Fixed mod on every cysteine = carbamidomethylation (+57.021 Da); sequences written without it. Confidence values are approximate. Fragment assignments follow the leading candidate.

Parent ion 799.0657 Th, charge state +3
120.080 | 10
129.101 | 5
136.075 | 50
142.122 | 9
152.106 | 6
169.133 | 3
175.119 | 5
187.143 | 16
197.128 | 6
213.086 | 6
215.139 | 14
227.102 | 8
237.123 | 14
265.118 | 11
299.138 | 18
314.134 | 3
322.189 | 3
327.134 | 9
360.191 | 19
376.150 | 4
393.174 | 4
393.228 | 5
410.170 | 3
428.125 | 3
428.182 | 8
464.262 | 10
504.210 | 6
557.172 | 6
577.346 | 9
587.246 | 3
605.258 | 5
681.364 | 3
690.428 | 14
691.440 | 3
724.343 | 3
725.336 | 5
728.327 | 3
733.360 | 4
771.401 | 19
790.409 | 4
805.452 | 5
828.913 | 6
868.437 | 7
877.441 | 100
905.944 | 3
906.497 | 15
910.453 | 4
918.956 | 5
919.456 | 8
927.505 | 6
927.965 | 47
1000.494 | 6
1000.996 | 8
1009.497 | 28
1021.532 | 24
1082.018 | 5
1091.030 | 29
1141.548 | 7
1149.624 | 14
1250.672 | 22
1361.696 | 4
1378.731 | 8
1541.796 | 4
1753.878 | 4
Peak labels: 120.080 (imm F), 136.075 (imm Y), 175.119 (y1), 187.143 (a2), 197.128 (b2-H2O), 213.086 (internal PD), 215.139 (b2), 237.123 (internal TY-CO), 265.118 (internal TY), 299.138 (internal YY-CO), 314.134 (internal TPD), 322.189 (y2), 327.134 (internal YY), 360.191 (b3-H2O), 376.150 (internal PDY), 393.174 (internal YQT), 393.228 (y3), 410.170 (internal TYY-H2O), 428.182 (internal TYY), 464.262 (y4), 504.210 (internal PDYQ), 577.346 (y5), 605.258 (internal PDYQT), 681.364 (y12-NH3²⁺), 690.428 (y6), 771.401 (y13²⁺), 805.452 (y7), 828.913 (y14²⁺), 868.437 (y15-H2O²⁺), 877.441 (y15²⁺), 906.497 (y8), 918.956 (y16-H2O²⁺), 919.456 (y16-NH3²⁺), 927.965 (y16²⁺), 1000.494 (y17-H2O²⁺), 1000.996 (y17-H2O²⁺ iso1), 1009.497 (y17²⁺), 1021.532 (y9), 1082.018 (y18-H2O²⁺), 1091.030 (y18²⁺), 1141.548 (y19²⁺), 1149.624 (y10), 1250.672 (y11), 1361.696 (y12-NH3), 1378.731 (y12), 1541.796 (y13), 1753.878 (y15)
Best match: LTYYTPDYQTKDTDILAAFR (confident)
Mods: none
Monoisotopic mass: 2394.1743 Da
Precursor mass error: +0.4 ppm
Explained intensity: 89%
Backbone bonds with an ion: 19 of 19
Order not fixed by the main ion series: none

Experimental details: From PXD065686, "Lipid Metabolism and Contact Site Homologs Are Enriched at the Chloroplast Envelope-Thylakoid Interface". Source organism: Lathyrus oleraceus. Sample conditions: material: chloroplast membrane fraction; extract: sucrose gradient membrane fraction, in-gel tryptic digest. The protein sample was treated with trypsin for digestion. The instrument in this experiment was Orbitrap Eclipse.